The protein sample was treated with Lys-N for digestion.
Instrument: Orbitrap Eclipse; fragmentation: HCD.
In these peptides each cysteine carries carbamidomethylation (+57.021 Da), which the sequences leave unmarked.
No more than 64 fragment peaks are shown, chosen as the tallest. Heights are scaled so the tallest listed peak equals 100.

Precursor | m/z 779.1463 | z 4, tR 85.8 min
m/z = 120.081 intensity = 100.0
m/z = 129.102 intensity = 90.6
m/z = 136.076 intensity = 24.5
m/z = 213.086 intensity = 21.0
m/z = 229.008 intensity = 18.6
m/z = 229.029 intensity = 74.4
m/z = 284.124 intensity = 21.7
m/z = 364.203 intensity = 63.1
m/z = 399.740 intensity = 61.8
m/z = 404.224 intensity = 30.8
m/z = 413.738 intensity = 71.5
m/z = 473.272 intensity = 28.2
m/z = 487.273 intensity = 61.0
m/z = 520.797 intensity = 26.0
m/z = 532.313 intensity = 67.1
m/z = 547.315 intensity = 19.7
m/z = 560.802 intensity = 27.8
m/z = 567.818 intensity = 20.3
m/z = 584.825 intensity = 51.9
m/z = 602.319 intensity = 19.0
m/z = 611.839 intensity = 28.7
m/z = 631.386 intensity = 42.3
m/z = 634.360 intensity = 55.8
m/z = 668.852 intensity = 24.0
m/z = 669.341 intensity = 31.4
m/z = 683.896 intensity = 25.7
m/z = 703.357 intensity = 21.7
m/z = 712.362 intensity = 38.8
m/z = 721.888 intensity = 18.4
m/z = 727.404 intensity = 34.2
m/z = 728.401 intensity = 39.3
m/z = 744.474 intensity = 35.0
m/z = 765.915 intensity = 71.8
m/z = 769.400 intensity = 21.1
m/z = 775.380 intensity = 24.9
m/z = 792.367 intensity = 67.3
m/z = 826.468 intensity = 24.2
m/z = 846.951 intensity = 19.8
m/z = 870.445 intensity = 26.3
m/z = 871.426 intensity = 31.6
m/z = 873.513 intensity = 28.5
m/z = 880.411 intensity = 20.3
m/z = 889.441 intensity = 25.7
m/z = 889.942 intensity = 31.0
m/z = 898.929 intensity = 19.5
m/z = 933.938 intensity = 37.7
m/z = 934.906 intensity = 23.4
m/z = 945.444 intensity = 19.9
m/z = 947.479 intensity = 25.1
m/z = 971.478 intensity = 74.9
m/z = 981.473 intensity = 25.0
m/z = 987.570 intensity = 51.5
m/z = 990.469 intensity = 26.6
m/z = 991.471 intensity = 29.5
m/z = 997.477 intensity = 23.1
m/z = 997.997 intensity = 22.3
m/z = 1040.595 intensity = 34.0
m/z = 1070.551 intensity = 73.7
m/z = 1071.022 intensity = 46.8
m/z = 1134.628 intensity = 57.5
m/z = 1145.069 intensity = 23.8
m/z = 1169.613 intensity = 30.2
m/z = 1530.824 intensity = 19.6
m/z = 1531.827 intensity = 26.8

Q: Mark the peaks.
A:
m/z 120.081: imm F
m/z 136.076: imm Y
m/z 213.086: PD internal
m/z 284.124: PDA internal
m/z 364.203: b6++
m/z 404.224: y4+
m/z 413.738: b7++
m/z 487.273: b8++
m/z 532.313: y5+
m/z 560.802: b9++
m/z 567.818: y10++
m/z 602.319: b10-H2O++
m/z 631.386: y6+
m/z 668.852: b11++
m/z 703.357: b12-H2O++
m/z 712.362: b12++
m/z 727.404: b6+
m/z 744.474: y7+
m/z 765.915: y14++
m/z 792.367: b13++
m/z 826.468: b7+
m/z 873.513: y8+
m/z 889.441: y16++
m/z 889.942: y16++ M+1
m/z 933.938: b16++
m/z 981.473: b17-H2O++
m/z 987.570: y9+
m/z 990.469: b17++
m/z 997.477: y18++
m/z 1071.022: y19++
m/z 1134.628: y10+
m/z 1530.824: y14+
m/z 1531.827: y14+ M+1

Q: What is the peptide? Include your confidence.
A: KYRAAHVFFTDSCPDALFNELVKSRAA
Estimated confidence: high

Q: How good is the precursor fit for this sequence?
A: We calculate m/z 779.1461, so the error is +0.3 ppm.